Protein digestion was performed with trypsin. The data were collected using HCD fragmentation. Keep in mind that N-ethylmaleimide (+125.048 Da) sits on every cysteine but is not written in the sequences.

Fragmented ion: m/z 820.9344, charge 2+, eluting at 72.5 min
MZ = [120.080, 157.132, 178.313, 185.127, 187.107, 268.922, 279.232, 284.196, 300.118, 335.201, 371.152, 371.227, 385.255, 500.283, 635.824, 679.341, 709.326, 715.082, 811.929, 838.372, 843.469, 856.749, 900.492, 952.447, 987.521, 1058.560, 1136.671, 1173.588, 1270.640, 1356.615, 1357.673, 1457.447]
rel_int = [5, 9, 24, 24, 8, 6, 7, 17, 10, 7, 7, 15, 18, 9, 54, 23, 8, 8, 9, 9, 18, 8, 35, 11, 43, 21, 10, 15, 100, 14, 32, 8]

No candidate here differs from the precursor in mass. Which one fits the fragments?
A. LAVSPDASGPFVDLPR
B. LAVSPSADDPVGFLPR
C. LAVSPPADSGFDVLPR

Final answer: A, LAVSPDASGPFVDLPR. Matched b and y ions per candidate: 14 for A, 10 for B and 9 for C.

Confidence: 0.99
Interpreted peaks:
mz,ion
385.255,y3
500.283,y4
843.469,y7
900.492,y8
987.521,y9
1058.560,y10
1173.588,y11
1270.640,y12
635.824,y12++
1357.673,y13
679.341,y13++
185.127,b2
284.196,b3
371.227,b4
157.132,a2
811.929,precursor-H2O++
187.107,int(VS)
300.118,int(SPD)
120.080,immonium F